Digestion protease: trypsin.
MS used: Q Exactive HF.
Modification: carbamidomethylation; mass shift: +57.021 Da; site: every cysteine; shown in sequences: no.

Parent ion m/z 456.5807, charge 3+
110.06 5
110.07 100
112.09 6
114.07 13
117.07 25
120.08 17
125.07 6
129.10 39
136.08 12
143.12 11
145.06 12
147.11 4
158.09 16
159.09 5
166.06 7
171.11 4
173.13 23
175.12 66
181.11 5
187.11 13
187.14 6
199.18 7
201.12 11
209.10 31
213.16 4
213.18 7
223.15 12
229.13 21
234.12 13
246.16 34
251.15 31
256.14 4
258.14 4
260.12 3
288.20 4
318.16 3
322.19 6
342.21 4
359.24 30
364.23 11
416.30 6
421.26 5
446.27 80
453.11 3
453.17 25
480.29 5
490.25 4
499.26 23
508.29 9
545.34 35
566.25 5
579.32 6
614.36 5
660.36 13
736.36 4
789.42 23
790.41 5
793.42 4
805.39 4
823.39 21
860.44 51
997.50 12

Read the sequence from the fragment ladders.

Neutral precursor mass: 1366.720 Da, from m/z 456.5807 at charge 3+.

y ions read from the C-terminal end; the starting point is water plus a proton (19.018):
y1 175.12: +156.10 = R
y2 246.16: +71.04 = A
y3 359.24: +113.08 = L/I
y4 446.27: +87.03 = S
y5 545.34: +99.07 = V
y6 660.36: +115.02 = D
y7 789.42: +129.06 = E
y8 860.44: +71.02 = A
y9 997.50: +137.06 = H
MH+ minus the last y ion: 370.23 = a stretch of undetermined residues

b ions read from the N-terminal end; the starting point is a proton (1.007):
b2 145.06: +144.05 = a gap that fits G + S (order open)
b3 258.14: +113.08 = L/I
b5 508.29: +250.15 = a gap that fits H + L/I (order open)
b6 579.32: +71.03 = A
b8 823.39: +244.07 = a gap that fits D + E, or M(+15.99) + P (order open)

Given the precursor mass, the b ion at 258.14 and the y ion at 997.50 break bonds that are 113.09 apart: L/I

Together the steps give [gap 144.05]LLHAEDVSLAR, with each open stretch written as its mass. I and L are not distinguished.

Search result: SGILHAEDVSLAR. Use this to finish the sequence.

The gap of 144.05 is SG, calculated 144.053.
Peptide mass: 1366.720 Da (calculated).

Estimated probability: 99%
Peak annotations: 110.07 -> Imm-H, 112.09 -> Imm-R-NH3, 117.07 -> a2+, 143.12 -> internal GI-CO, 145.06 -> b2+, 158.09 -> y1-NH3+, 171.11 -> internal GI, 173.13 -> internal SL-CO, 175.12 -> y1+, 181.11 -> internal HA-CO, 187.11 -> internal VS, 201.12 -> internal SL, 209.10 -> internal HA, 223.15 -> internal LH-CO, 229.13 -> y2-NH3+, 246.16 -> y2+, 251.15 -> internal LH, 258.14 -> b3+, 322.19 -> internal LHA, 342.21 -> y3-NH3+, 359.24 -> y3+, 364.23 -> internal ILH, 446.27 -> y4+, 453.17 -> internal HAED, 480.29 -> a5+, 490.25 -> y9-H2O++, 499.26 -> y9++, 508.29 -> b5+, 545.34 -> y5+, 579.32 -> b6+, 660.36 -> y6+, 789.42 -> y7+, 805.39 -> b8-H2O+, 823.39 -> b8+, 860.44 -> y8+, 997.50 -> y9+